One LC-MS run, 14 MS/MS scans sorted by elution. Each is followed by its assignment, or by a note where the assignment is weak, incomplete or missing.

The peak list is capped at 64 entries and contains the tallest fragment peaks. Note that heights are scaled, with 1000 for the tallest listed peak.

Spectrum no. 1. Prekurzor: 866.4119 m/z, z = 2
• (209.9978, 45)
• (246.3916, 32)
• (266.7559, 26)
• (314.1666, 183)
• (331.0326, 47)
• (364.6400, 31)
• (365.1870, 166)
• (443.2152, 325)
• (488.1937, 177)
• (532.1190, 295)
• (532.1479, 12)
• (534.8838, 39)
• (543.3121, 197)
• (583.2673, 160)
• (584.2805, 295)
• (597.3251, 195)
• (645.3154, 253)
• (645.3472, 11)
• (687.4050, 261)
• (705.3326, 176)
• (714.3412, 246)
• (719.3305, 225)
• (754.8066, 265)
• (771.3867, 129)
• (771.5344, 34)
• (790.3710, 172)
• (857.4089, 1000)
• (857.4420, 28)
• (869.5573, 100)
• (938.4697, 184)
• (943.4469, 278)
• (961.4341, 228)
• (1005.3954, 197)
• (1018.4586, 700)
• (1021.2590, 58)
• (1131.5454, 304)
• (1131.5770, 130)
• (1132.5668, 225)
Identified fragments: 314.1666: b3, 443.2152: b4, 583.2673: b6-H2O, 645.3154: y12^2+, 719.3305: y5, 771.3867: b8, 790.3710: y6, 857.4089: prec-H2O^2+, 943.4469: y8-H2O, 961.4341: y8, 1018.4586: y9, 1131.5454: y10
Match: EAIESAIGGNAYQH[Carbamidomethyl]SK
Estimated confidence: 35%
Measured neutral mass: 1730.809 Da

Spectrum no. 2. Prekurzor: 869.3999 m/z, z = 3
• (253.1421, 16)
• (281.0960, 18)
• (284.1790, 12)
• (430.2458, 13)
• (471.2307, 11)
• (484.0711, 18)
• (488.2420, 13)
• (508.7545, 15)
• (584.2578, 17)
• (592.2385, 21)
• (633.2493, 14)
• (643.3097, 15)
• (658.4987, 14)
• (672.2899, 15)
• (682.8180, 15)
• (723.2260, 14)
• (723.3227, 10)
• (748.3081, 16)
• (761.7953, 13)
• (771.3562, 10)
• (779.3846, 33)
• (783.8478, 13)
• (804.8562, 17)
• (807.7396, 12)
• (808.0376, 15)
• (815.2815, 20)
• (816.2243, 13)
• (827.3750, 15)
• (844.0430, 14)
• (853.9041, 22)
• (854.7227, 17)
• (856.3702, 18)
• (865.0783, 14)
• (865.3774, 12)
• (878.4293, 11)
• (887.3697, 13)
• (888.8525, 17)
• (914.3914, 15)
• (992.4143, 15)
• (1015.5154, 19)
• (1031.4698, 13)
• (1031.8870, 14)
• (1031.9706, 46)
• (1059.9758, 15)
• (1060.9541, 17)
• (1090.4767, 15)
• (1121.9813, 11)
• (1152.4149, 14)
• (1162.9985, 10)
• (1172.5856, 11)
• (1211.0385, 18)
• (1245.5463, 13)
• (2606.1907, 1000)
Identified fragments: 430.2458: b3, 771.3562: b6, 779.3846: y7, 856.3702: b14-NH3^2+, 878.4293: y8, 1015.5154: y9, 1031.4698: y18^2+, 1121.9813: b19-NH3^2+, 1211.0385: y21^2+, 2606.1907: prec
Match: [Carbamidomethyl]-KPFDPENTEEAEFHVDESTTVK
Estimated confidence: 35%
Measured neutral mass: 2605.178 Da

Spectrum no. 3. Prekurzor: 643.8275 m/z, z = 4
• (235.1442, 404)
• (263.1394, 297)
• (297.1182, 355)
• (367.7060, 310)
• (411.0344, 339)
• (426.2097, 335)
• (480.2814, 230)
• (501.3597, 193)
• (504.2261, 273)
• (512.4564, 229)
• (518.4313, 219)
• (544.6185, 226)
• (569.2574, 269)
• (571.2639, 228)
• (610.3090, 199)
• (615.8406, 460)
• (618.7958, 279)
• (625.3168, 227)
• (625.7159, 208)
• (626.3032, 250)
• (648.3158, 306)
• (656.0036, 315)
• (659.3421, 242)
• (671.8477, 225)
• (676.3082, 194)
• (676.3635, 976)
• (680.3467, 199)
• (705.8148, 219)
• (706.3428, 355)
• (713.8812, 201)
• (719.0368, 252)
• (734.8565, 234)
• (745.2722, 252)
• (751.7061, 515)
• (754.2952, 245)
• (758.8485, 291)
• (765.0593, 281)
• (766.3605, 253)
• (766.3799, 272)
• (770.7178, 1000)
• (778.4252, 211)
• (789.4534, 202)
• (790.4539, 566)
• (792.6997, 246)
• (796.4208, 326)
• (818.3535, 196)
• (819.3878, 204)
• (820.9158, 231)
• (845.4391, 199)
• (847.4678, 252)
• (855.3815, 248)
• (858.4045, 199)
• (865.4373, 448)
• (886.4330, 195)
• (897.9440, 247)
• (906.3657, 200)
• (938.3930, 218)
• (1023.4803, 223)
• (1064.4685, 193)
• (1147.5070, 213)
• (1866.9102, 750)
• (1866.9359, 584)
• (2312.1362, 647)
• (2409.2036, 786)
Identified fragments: none
Match: unknown
Measured neutral mass: 2571.281 Da

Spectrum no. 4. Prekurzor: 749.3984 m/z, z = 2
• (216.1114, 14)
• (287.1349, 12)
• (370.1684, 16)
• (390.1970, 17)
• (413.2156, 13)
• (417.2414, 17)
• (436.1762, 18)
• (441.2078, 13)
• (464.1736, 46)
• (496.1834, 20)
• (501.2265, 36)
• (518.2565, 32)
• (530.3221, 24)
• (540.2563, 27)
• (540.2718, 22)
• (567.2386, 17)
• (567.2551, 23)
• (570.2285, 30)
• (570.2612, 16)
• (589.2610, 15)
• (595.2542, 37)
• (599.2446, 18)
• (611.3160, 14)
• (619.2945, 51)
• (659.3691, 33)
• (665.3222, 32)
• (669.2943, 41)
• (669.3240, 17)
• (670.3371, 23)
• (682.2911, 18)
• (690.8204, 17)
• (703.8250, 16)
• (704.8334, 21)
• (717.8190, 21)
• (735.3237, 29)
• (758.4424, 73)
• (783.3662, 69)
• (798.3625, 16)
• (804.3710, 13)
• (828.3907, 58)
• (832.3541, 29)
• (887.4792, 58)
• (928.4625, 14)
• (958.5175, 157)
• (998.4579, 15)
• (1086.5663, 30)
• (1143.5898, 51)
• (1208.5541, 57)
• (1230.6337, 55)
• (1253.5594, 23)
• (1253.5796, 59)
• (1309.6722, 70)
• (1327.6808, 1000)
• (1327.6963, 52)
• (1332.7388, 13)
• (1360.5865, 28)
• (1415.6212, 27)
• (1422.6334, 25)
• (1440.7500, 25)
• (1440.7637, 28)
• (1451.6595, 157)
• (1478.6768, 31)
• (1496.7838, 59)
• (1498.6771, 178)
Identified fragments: 287.1349: y2-NH3, 370.1684: int(P[Oxidation]AGQ), 417.2414: y3, 441.2078: int(P[Oxidation]AGQA), 530.3221: y4, 540.2718: b6, 611.3160: b7, 659.3691: y5, 758.4424: y6, 887.4792: y7, 958.5175: y8, 1086.5663: y9, 1143.5898: y10, 1309.6722: y12-H2O, 1327.6808: y12, 1440.7637: y13
Match: GLP[Oxidation]AGQAEVEIIER
Estimated confidence: 55%
Measured neutral mass: 1496.782 Da

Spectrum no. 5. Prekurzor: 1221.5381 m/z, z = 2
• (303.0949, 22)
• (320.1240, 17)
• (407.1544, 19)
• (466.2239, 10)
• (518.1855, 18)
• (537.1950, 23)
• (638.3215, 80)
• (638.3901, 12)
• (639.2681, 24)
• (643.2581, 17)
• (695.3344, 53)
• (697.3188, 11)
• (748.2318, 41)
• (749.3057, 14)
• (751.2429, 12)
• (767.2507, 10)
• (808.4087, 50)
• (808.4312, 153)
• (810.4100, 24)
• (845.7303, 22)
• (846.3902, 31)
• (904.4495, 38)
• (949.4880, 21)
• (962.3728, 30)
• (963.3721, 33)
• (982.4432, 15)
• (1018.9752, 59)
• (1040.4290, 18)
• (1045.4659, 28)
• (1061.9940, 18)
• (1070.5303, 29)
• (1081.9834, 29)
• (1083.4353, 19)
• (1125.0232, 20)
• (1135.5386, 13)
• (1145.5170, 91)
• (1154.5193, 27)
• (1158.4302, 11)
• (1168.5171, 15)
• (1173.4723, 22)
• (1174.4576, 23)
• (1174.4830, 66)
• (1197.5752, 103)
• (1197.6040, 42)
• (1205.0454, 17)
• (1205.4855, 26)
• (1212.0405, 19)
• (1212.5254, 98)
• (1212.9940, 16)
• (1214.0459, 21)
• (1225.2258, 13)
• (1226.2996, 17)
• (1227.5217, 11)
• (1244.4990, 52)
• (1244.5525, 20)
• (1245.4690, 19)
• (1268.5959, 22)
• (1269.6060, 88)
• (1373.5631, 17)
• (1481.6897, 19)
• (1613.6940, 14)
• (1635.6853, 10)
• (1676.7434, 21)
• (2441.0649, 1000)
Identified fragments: 320.1240: y2, 407.1544: y3, 518.1855: y4-H2O, 638.3215: b6, 643.2581: int(PVDDES), 695.3344: b7, 748.2318: y6-H2O, 808.4312: b8, 962.3728: y8, 963.3721: y8 M+1, 1061.9940: b21^2+, 1173.4723: y10, 1212.5254: prec-H2O^2+, 1244.4990: y11, 1269.6060: b13, 1373.5631: y12
Match: HTLNTAGISSSQ[Deamidated]APNPVDDESWD
Estimated confidence: 65%
Not ruled out: HTLNTAGISSSQAPNPVDDESWD picked at isotope +1 (confidence 10%); HTLNTAGISSSQAPN[Deamidated]PVDDESWD (confidence 5%)
Measured neutral mass: 2441.062 Da

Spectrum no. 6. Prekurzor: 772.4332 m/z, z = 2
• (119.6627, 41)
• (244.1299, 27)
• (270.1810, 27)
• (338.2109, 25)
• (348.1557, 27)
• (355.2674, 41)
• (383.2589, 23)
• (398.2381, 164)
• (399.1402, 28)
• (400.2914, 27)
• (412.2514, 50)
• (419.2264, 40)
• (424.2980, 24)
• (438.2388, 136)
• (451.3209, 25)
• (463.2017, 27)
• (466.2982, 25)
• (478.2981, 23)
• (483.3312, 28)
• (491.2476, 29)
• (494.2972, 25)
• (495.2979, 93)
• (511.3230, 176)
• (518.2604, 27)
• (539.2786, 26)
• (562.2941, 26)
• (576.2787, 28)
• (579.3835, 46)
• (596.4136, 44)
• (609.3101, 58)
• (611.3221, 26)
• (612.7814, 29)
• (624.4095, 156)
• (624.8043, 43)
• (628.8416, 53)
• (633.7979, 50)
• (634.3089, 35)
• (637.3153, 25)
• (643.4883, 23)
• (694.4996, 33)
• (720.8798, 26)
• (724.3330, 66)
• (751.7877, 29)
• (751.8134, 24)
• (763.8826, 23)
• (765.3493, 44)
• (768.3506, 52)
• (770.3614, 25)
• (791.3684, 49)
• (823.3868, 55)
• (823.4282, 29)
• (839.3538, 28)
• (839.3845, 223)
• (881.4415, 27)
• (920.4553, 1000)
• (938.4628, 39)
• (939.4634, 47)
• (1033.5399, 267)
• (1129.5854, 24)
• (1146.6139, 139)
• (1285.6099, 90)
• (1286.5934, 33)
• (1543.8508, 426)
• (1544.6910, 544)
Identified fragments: 270.1810: b3, 398.2381: b4, 412.2514: int(GLQI), 438.2388: y3, 463.2017: int(GNPH[Carbamidomethyl]), 483.3312: a5, 494.2972: b5-NH3, 511.3230: b5, 596.4136: a6, 609.3101: y5, 624.4095: b6, 628.8416: y11-H2O^2+, 724.3330: y6, 920.4553: y8, 1033.5399: y9, 1129.5854: y10-NH3, 1146.6139: y10, 1543.8508: prec
Match: VGLQILPVDGNPH[Carbamidomethyl]K
Estimated confidence: 75%
Measured neutral mass: 1542.852 Da

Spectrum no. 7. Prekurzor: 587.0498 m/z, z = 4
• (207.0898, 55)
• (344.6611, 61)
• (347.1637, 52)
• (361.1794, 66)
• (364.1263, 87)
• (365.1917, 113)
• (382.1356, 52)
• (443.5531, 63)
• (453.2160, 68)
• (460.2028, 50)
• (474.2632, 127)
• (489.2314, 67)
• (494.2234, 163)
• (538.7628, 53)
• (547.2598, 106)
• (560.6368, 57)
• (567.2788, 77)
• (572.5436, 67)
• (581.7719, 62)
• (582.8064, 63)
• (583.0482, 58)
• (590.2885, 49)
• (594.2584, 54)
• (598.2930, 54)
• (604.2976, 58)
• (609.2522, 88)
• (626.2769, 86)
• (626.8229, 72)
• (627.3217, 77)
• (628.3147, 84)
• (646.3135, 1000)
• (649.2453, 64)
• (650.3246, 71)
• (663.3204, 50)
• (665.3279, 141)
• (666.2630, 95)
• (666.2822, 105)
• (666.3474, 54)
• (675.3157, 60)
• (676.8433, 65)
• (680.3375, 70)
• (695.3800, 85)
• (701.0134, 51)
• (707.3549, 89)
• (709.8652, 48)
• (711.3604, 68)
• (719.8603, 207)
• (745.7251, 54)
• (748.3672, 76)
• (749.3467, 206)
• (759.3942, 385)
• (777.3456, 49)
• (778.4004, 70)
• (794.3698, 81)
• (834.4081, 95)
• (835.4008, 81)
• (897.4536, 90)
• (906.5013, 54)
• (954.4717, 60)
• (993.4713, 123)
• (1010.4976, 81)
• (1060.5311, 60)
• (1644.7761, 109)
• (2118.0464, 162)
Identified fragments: 361.1794: y3, 365.1917: b3, 474.2632: y4, 489.2314: b8-NH3^2+, 538.7628: b9-NH3^2+, 560.6368: y15^3+, 626.8229: y11^2+, 627.3217: y11^2+ M+1, 646.3135: y6, 649.2453: b5-NH3, 666.2822: b5, 711.3604: y13-NH3^2+, 719.8603: y13^2+, 759.3942: y7, 777.3456: b6-NH3, 794.3698: b6, 993.4713: y9-NH3, 1010.4976: y9, 2118.0464: y18
Match: NLHED[Carbamidomethyl]KLSVIENHLGDLEGR
Estimated confidence: 40%
Not ruled out: [Carbamidomethyl]-NLHEDKLSVIENHLGDLEGR (confidence 10%); NLHE[Carbamidomethyl]DKLSVIENHLGDLEGR (confidence 10%)
Measured neutral mass: 2344.170 Da

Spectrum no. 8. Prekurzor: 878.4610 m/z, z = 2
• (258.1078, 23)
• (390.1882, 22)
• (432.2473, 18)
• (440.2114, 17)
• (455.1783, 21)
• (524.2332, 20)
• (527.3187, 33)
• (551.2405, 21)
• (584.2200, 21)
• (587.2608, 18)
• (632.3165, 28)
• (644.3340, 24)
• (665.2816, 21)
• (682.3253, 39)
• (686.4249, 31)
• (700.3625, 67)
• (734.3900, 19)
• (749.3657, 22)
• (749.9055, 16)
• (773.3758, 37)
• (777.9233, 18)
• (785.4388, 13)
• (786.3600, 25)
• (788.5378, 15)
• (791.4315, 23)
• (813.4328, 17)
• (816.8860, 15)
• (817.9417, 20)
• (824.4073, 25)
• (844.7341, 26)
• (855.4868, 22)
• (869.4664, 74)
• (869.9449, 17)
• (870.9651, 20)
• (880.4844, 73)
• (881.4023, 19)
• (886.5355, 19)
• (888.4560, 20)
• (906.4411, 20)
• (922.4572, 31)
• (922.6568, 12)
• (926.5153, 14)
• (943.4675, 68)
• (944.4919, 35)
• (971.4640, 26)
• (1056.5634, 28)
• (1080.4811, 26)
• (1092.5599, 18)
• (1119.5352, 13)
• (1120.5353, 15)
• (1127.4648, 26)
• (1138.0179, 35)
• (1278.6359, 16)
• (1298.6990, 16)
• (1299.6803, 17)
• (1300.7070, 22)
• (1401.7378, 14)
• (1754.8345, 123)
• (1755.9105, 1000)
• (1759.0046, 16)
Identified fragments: 258.1078: b2, 440.2114: b4-H2O, 587.2608: b5, 644.3340: y5, 749.9055: y13^2+, 773.3758: y6, 785.4388: a7, 813.4328: b7, 869.9449: prec-NH3^2+, 1056.5634: y9, 1298.6990: y11, 1755.9105: prec
Match: [Carbamidomethyl]-EAVTEILGIEPDREK
Estimated confidence: 70%
Measured neutral mass: 1754.907 Da

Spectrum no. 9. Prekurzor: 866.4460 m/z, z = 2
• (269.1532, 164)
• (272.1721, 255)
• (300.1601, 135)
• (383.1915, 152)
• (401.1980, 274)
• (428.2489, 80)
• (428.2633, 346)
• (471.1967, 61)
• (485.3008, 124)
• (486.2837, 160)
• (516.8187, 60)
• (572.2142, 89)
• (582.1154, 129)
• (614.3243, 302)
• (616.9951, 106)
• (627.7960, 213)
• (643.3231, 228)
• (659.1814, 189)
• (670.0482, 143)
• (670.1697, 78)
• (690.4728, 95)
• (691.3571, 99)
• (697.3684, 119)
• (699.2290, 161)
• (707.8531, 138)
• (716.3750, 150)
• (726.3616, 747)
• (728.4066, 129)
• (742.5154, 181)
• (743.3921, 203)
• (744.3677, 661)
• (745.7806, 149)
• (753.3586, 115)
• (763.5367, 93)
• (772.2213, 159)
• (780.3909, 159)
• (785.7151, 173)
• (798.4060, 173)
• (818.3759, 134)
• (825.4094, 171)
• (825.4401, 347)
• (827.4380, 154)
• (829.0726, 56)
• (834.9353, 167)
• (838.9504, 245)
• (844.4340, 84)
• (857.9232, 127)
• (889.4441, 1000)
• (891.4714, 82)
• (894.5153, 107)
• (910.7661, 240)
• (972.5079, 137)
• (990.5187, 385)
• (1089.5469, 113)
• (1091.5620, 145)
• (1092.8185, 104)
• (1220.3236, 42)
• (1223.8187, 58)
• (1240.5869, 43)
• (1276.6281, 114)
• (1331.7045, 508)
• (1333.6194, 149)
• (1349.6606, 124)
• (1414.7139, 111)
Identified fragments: 272.1721: y2, 300.1601: b2, 383.1915: b3-H2O, 401.1980: b3, 428.2633: y4, 614.3243: y6, 643.3231: b5, 726.3616: b6-H2O, 744.3677: b6, 825.4401: b7-H2O, 857.9232: prec-NH3^2+, 889.4441: y8, 972.5079: b8-H2O, 990.5187: b8, 1331.7045: y12, 1414.7139: y13-H2O
Match: [Carbamidomethyl]-LETLETVFQGEGVPR
Estimated confidence: 75%
Measured neutral mass: 1730.877 Da

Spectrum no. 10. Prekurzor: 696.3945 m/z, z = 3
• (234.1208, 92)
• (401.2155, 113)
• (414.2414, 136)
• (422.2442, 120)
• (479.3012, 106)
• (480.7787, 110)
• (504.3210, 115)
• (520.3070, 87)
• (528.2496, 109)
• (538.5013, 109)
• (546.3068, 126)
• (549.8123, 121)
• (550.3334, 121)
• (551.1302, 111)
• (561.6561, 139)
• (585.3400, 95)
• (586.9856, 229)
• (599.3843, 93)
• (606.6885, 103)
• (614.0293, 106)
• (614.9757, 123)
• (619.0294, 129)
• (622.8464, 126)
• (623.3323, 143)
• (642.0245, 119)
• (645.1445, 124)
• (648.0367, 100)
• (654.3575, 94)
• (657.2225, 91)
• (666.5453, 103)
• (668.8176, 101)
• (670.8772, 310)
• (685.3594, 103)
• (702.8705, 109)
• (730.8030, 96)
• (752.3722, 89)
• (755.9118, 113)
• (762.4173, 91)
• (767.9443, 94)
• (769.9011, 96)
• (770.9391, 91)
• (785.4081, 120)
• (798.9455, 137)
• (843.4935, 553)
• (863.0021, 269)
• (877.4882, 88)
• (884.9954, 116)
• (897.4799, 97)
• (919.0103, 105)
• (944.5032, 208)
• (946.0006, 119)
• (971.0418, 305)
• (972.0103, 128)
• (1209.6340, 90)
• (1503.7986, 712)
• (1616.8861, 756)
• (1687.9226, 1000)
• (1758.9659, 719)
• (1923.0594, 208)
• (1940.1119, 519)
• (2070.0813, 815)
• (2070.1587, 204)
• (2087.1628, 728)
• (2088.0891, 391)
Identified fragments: 422.2442: y8^2+, 599.3843: y11^2+, 622.8464: b10^2+, 843.4935: y8, 863.0021: y15^2+, 884.9954: b15^2+, 971.0418: b17^2+, 1923.0594: b17-H2O, 1940.1119: y17, 2087.1628: prec
Match: FSQSVFH[Carbamidomethyl]LKLPQVLSATK
Estimated confidence: 25%
Not ruled out: [Carbamidomethyl]-FSQSVFHLKLPQVLSATK (confidence 10%)
Measured neutral mass: 2086.162 Da

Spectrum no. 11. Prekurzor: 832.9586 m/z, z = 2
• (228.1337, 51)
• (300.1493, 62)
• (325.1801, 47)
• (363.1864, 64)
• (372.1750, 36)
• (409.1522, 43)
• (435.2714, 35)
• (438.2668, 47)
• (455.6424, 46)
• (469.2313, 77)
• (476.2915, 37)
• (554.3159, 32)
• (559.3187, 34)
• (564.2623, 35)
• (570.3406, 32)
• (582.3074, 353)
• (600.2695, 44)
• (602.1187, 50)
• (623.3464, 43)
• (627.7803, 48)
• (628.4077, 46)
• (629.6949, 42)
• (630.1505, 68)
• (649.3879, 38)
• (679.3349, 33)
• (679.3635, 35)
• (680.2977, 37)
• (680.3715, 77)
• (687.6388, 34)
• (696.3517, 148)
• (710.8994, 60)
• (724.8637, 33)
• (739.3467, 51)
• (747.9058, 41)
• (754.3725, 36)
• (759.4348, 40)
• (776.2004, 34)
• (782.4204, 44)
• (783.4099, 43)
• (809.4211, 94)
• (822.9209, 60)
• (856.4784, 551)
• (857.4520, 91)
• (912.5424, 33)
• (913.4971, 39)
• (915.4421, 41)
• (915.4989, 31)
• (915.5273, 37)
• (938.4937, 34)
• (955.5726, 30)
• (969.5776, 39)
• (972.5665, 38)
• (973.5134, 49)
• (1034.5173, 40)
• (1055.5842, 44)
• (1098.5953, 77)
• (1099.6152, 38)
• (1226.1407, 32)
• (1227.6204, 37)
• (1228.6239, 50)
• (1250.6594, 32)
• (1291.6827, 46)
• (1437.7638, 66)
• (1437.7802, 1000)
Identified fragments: 228.1337: b2, 363.1864: y3, 372.1750: int(LEE), 438.2668: b4, 469.2313: int(PLEE), 679.3635: int(PLEELP), 696.3517: b6, 759.4348: y7, 856.4784: y8, 969.5776: y9, 1098.5953: y10, 1437.7802: y13
Match: [Carbamidomethyl]-GIPLEELPPLSVESK
Estimated confidence: 75%
Measured neutral mass: 1663.903 Da

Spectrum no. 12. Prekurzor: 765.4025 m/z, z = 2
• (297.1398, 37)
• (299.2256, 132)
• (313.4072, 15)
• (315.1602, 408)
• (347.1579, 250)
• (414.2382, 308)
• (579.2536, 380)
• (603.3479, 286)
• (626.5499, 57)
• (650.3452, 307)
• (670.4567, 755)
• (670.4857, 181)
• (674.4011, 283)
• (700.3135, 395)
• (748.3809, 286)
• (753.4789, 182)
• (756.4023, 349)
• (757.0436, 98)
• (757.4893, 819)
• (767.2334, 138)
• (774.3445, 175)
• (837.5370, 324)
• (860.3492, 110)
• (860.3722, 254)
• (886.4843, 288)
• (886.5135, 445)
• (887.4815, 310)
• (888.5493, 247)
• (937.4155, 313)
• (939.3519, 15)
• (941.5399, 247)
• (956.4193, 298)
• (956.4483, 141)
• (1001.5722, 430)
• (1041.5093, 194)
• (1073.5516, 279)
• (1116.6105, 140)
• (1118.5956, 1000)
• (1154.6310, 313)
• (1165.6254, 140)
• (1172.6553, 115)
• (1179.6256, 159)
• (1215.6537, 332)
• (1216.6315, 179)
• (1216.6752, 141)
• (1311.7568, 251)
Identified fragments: 315.1602: b3, 414.2382: b4, 670.4567: y6, 756.4023: prec-H2O^2+, 757.4893: y7, 860.3722: b8, 1001.5722: y9, 1116.6105: y10, 1215.6537: y11
Match: [Carbamidomethyl]-GSLVDDESLIGVLR
Estimated confidence: 40%
Measured neutral mass: 1528.790 Da

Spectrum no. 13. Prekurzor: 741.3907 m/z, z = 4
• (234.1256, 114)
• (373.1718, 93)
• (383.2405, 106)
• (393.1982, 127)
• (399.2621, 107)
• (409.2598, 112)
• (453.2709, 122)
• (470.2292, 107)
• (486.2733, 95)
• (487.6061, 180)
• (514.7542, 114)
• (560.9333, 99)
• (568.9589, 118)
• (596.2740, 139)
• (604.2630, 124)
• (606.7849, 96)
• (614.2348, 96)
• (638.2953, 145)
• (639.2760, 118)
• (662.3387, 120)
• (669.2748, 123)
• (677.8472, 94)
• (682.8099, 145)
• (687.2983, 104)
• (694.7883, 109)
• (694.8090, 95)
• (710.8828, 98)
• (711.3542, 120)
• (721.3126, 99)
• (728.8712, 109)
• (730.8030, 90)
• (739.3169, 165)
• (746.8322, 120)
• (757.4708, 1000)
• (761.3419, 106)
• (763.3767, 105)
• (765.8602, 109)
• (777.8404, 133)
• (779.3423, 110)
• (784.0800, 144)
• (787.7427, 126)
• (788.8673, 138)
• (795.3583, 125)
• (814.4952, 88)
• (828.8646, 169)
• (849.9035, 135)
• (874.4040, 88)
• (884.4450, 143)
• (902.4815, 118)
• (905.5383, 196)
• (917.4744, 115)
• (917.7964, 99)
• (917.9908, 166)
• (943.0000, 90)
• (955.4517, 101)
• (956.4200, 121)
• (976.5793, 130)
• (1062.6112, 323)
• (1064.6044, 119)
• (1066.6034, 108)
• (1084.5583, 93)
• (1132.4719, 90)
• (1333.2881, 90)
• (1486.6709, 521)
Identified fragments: 383.2405: y3-NH3, 677.8472: b11^2+, 757.4708: y6, 849.9035: b15-H2O^2+, 902.4815: b7-H2O, 1062.6112: y9
Match: [Carbamidomethyl]-LVVWDIHYPSSTSSSAISAFPFIKPR
Estimated confidence: 25%
Not ruled out: LVVWDIH[Carbamidomethyl]YPSSTSSSAISAFPFIKPR (confidence 10%)
Measured neutral mass: 2961.534 Da

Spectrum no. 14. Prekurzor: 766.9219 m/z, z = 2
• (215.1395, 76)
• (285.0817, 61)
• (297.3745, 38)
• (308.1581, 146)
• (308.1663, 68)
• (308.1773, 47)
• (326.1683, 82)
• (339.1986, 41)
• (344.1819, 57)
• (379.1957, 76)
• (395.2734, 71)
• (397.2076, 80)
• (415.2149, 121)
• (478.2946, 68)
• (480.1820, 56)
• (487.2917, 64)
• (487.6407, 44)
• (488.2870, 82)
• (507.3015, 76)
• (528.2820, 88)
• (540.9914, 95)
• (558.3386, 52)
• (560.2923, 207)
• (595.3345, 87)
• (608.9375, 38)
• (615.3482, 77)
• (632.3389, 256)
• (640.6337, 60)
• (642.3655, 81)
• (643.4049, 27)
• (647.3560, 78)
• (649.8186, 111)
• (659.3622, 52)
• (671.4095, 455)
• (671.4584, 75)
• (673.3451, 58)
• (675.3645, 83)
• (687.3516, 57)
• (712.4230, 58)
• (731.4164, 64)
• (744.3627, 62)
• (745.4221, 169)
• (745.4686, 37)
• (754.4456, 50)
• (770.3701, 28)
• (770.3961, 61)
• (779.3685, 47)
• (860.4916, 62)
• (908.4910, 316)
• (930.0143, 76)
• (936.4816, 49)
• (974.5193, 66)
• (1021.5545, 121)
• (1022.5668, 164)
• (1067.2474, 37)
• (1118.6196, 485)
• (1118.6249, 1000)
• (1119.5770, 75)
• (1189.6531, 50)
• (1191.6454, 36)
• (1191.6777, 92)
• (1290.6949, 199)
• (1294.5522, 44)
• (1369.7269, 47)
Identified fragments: none
Match: no peptide assigned
Measured neutral mass: 1531.829 Da

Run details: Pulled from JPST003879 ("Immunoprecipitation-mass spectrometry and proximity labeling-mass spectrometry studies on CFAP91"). Sample source (organism): Mus musculus. Experimental condition: method: nanoLC-MS/MS, timsTOF Pro. Enzyme: trypsin.